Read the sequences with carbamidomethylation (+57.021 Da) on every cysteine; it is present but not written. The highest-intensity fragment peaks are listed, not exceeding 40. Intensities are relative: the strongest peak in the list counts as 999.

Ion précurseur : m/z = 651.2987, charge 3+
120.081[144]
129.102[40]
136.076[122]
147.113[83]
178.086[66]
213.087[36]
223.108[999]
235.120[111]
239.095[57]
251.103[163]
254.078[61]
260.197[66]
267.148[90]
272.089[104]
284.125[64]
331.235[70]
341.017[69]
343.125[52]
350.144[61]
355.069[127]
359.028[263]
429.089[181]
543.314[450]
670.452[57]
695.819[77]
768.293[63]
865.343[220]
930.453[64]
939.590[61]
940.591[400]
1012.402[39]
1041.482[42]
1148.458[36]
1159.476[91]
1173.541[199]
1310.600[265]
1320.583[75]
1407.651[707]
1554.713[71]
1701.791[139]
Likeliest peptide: SYFFPHDQGNTDPDALK
ID confidence: almost certain
Runners-up: none
PTMs: none
Monoisotopic mass: 1950.8748 Da
Error: -0.3 ppm
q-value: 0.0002
Protein match: Chromosome-associated kinesin KIF4 isoform X2 (LOC113498753, A0A7E5W316)
Observed mass: 1950.874 Da
Marked peaks: 120.081 = immonium F; 129.102 = y1-H2O; 136.076 = immonium Y; 147.113 = y1; 213.087 = int DP; 223.108 = a2; 235.120 = int PH; 251.103 = b2; 260.197 = y2; 284.125 = int PDA; 331.235 = y3; 350.144 = int PHD; 543.314 = y5; 695.819 = y13-NH3(2+); 930.453 = y9; 1041.482 = y10-NH3; 1173.541 = y11; 1310.600 = y12; 1407.651 = y13; 1554.713 = y14; 1701.791 = y15

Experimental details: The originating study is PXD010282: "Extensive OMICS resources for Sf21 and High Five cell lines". The study covers Spodoptera frugiperda and Trichoplusia ni. Peptides were produced with trypsin as the protease. Peaks come from MaxQuant's processed lists, in which most multiply charged fragments are given as 1+.